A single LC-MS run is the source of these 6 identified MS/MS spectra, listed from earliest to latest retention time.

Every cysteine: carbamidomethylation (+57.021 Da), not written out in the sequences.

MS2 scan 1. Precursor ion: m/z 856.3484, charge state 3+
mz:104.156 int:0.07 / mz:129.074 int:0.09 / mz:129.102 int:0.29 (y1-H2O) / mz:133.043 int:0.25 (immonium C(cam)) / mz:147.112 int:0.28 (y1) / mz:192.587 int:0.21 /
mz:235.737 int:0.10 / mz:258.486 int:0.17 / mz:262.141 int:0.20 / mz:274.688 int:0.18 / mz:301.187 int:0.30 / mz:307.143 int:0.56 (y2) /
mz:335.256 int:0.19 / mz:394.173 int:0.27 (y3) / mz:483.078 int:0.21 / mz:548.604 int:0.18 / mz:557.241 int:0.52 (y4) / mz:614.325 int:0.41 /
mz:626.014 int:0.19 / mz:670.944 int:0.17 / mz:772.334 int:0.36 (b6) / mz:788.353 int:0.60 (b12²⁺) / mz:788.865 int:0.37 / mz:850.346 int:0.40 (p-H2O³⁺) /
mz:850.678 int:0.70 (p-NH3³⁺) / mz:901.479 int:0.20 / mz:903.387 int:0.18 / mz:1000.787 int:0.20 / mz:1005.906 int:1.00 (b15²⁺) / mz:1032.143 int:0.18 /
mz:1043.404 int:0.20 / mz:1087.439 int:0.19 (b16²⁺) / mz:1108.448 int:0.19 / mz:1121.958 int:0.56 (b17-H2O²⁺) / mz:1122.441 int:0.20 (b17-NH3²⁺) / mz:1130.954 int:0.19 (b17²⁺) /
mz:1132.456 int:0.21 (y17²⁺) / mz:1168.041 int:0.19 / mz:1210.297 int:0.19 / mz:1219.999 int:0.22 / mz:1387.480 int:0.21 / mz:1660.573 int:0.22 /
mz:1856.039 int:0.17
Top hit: FRHSEDRPFKCDCCDYSCK (fairly confident)
Molecular formula: C105H155N33O35S4 | Matched intensity: 55%

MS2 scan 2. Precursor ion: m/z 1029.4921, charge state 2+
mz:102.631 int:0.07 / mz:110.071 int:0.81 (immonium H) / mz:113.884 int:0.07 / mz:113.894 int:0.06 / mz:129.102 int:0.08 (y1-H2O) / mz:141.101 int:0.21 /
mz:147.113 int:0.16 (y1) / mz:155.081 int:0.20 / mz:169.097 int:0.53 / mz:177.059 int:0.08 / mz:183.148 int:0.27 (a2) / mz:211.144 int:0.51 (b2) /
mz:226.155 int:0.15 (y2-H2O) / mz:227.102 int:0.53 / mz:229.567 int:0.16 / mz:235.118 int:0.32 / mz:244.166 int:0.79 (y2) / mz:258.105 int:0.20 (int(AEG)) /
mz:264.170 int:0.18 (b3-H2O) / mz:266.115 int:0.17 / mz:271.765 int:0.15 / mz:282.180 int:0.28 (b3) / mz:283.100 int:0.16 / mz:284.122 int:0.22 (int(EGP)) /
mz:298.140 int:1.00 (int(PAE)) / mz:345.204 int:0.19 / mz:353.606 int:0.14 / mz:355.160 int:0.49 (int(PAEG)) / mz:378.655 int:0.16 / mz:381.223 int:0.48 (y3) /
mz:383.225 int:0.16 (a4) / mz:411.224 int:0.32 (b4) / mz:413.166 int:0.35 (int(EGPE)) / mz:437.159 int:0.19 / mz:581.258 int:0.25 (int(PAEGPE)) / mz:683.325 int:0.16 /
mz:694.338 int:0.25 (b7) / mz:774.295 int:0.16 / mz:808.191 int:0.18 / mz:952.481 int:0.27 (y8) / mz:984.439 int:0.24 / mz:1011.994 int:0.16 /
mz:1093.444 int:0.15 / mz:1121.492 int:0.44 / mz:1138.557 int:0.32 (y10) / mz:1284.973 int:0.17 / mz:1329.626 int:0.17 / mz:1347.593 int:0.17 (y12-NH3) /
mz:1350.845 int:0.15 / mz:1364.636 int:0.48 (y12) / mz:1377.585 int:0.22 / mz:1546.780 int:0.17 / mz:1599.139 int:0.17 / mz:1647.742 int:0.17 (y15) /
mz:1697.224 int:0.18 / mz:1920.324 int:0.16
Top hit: LPAEGPEPEADSQEQVHPK (confident)
Molecular formula: C88H136N24O33 | Matched intensity: 57%

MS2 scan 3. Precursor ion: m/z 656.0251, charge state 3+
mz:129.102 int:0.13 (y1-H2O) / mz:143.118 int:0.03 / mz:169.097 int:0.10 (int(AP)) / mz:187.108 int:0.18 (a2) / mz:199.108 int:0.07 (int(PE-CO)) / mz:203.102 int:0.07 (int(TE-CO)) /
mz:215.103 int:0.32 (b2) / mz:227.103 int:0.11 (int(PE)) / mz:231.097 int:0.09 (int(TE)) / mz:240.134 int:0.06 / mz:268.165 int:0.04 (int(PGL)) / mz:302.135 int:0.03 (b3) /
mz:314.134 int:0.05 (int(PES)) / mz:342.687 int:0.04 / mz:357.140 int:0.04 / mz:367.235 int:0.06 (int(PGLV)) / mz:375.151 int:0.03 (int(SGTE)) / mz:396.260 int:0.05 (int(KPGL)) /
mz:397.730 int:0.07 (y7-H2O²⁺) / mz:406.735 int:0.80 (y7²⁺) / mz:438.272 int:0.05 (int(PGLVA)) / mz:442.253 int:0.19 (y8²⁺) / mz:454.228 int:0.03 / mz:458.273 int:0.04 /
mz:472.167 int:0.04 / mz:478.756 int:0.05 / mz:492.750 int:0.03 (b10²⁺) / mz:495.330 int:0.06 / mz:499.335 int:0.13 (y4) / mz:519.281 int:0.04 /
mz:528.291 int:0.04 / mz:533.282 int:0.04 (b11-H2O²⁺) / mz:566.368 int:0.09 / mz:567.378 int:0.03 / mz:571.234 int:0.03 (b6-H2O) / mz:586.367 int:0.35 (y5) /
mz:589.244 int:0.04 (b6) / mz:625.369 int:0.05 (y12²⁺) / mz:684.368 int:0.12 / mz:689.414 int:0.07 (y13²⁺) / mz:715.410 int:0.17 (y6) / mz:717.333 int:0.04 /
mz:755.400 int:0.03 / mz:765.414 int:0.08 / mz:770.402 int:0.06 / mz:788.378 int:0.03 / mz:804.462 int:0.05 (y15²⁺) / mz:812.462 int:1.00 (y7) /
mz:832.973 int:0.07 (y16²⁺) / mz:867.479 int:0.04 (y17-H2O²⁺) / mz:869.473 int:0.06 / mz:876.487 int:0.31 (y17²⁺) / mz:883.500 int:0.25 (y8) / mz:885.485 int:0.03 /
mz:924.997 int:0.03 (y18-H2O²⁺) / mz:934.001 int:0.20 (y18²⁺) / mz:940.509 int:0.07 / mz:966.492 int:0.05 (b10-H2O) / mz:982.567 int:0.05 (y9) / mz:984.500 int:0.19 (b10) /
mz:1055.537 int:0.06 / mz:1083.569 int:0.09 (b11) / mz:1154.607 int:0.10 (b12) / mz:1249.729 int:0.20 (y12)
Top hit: VDSGTEKPGLVAPESPVRK (confident)
Molecular formula: C85H144N24O29 | Matched intensity: 84%

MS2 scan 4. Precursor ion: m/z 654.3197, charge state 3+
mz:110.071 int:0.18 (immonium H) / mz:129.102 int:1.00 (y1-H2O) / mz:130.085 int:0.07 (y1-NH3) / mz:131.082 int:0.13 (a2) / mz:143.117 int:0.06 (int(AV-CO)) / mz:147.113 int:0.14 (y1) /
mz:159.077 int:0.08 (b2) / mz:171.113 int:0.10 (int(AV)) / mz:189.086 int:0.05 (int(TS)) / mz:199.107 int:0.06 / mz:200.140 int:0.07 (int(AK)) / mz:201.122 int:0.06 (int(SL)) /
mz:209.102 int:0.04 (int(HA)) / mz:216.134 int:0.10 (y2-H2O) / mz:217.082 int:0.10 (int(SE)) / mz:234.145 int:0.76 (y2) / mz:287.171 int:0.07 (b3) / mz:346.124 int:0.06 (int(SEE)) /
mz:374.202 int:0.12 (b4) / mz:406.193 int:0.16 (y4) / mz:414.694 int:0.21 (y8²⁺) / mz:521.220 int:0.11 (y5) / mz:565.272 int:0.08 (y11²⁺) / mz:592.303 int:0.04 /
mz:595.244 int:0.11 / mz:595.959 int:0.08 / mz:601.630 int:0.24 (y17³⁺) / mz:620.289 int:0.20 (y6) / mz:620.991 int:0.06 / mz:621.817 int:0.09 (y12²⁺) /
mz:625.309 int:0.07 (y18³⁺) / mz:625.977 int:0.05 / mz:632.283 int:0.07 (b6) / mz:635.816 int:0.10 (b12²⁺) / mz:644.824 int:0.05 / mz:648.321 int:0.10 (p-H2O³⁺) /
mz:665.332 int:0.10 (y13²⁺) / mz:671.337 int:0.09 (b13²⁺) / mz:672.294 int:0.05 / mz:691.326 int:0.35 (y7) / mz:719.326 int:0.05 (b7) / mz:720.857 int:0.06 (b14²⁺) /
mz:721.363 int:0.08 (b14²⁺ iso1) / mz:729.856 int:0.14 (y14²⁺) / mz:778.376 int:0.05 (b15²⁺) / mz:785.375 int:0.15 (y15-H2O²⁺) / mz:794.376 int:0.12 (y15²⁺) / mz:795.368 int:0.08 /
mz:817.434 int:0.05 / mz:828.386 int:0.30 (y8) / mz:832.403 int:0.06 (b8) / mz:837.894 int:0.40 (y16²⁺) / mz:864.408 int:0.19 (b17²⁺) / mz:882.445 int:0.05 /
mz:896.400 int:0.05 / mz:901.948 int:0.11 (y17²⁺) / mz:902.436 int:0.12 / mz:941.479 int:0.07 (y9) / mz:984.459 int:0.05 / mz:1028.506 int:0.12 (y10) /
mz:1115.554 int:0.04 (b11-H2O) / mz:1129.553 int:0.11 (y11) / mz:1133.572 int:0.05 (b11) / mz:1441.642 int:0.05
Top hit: SAKSEESLTSLHAVDGDSK (confident)
Molecular formula: C80H133N23O34 | Matched intensity: 88%

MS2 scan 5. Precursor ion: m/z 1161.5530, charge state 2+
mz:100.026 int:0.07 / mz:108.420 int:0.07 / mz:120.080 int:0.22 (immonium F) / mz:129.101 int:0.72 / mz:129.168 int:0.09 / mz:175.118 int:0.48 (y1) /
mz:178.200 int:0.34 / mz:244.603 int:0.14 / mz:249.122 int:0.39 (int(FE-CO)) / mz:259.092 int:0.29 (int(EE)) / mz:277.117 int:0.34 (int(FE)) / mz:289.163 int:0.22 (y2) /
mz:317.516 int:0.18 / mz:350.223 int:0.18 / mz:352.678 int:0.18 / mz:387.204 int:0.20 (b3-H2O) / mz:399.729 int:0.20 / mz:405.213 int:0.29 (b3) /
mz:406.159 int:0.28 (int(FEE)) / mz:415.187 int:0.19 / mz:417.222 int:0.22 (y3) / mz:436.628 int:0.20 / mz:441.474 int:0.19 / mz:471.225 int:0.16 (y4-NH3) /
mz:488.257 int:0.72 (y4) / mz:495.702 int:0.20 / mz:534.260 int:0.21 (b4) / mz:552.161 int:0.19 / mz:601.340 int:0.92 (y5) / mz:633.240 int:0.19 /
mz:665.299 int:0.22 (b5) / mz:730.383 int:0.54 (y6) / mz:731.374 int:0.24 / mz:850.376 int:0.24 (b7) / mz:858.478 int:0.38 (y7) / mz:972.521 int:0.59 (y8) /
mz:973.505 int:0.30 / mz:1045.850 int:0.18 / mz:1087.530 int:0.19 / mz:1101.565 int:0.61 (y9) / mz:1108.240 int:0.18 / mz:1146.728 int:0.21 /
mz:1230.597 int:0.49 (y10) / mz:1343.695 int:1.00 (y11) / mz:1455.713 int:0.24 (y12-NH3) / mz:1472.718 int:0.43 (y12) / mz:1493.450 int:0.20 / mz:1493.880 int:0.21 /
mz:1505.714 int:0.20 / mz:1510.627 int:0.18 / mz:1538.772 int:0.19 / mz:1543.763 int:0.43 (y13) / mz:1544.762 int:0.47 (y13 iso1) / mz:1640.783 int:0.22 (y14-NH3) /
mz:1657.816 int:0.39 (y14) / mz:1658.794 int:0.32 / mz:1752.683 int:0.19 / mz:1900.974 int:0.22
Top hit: KFEEMNAELEENKELAQNR (confident)
Molecular formula: C97H156N28O36S | Matched intensity: 64%

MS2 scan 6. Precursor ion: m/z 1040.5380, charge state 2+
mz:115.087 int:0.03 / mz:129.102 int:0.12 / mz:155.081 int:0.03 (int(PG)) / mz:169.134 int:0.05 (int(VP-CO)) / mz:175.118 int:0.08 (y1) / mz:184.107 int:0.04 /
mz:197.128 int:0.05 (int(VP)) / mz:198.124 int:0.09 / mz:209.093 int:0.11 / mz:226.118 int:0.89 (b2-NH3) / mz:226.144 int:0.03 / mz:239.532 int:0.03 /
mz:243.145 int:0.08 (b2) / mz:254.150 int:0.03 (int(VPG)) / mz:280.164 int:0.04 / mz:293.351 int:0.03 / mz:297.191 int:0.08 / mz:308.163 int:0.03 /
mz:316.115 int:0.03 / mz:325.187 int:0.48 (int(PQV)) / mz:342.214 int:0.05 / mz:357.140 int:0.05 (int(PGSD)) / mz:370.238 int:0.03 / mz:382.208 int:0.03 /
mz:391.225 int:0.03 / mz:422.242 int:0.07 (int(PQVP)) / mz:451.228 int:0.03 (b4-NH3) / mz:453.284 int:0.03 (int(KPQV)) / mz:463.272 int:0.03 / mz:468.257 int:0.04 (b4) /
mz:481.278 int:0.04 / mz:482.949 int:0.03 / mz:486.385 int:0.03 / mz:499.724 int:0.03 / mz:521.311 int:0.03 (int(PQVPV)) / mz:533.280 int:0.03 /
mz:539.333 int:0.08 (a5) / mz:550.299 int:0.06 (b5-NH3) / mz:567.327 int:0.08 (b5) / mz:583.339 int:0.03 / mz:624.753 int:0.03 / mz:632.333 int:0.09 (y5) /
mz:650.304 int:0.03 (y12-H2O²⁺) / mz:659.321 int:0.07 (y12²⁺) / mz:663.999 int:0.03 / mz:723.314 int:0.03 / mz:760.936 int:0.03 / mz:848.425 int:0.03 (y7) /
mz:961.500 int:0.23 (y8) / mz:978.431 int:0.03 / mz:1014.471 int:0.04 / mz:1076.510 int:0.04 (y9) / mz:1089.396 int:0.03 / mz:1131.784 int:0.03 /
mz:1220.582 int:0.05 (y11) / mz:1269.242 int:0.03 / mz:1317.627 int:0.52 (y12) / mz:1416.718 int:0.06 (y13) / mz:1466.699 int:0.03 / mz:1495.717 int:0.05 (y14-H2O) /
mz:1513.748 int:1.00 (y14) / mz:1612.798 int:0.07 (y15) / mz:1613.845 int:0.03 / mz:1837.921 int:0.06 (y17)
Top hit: NKPQVPVPGSDISETQVER (confident)
Molecular formula: C88H146N26O32 | Matched intensity: 77%

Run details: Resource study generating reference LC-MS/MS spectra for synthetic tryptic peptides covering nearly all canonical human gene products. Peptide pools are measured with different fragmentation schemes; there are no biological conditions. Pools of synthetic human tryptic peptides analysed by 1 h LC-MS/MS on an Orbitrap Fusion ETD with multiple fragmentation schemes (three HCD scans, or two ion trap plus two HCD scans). Conditions of this sample: run type: standard. The technique used to fragment the peptides was HCD. Origin: chemical peptide synthesis.